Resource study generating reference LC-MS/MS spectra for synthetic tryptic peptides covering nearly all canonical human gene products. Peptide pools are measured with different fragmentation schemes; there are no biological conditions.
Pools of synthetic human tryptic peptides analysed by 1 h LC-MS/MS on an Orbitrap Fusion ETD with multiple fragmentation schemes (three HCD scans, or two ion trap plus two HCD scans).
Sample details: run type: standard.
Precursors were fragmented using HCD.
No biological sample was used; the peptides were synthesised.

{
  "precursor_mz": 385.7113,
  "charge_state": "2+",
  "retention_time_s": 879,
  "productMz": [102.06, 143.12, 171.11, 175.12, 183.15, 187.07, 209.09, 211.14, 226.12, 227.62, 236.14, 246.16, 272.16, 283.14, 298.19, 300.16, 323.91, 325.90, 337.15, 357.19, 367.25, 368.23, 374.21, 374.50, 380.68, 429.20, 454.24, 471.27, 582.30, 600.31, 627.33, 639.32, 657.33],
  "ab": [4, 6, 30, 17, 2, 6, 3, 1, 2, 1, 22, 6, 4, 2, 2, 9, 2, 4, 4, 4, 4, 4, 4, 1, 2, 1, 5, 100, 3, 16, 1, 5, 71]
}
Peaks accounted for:
175.12	y1
246.16	y2
374.21	y3
471.27	y4
236.14	y4++
600.31	y5
657.33	y6
171.11	b2
300.16	b3
357.19	y3-NH3
454.24	y4-NH3
227.62	y4-NH3++
582.30	y5-H2O
639.32	y6-H2O
143.12	a2
272.16	a3
187.07	internal-GE
226.12	internal-PQ
102.06	immonium E
Proposed peptides:
1) LGEPQAR (near certain)
Elemental formula: C32H55N11O11 | Calculated mass: 769.4083 Da | Precursor error: -0.3 ppm | Share of listed intensity explained: 91% | Bonds covered: 6 of 6 | Order not fixed by the main ion series: none